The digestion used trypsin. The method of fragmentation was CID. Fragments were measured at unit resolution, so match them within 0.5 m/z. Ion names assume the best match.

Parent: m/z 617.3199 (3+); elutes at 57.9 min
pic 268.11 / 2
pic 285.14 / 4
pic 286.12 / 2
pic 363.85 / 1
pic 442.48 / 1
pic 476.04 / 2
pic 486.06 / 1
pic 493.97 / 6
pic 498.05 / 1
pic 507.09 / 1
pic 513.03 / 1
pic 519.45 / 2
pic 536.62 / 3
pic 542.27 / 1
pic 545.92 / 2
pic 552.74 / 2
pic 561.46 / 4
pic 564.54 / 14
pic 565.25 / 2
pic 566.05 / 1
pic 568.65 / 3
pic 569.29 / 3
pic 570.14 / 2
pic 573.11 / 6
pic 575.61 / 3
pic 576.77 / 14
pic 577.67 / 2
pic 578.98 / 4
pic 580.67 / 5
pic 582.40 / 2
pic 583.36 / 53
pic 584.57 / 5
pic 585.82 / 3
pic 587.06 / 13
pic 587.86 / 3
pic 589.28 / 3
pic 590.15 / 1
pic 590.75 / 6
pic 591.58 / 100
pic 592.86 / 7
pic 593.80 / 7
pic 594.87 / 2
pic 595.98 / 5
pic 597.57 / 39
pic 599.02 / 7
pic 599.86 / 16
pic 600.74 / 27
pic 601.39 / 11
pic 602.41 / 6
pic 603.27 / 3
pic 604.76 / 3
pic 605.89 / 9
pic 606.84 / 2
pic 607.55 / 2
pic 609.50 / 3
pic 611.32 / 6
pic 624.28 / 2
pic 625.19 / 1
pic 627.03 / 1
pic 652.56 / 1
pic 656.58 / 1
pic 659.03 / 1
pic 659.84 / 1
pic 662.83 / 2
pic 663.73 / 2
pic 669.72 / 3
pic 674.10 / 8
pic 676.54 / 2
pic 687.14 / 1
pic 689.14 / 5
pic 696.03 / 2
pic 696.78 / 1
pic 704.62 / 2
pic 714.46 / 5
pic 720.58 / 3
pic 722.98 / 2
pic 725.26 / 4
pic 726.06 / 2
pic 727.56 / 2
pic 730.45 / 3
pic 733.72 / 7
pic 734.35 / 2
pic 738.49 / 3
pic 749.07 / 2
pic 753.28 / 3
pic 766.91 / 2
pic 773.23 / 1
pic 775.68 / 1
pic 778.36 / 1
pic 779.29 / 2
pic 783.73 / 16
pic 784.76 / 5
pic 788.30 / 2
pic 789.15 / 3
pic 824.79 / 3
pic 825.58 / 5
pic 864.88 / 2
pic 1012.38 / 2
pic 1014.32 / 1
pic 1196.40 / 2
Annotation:
285.14 b(2)
599.02 b(10)^2
783.73 y(13)^2
Match: FHVELEQELAELHQK [probable, 90%]
Modified residues: none
Chemical formula: C83H128N22O26
Monoisotopic mass: 1848.9370 Da
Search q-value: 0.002
Observed mass: 1848.938 Da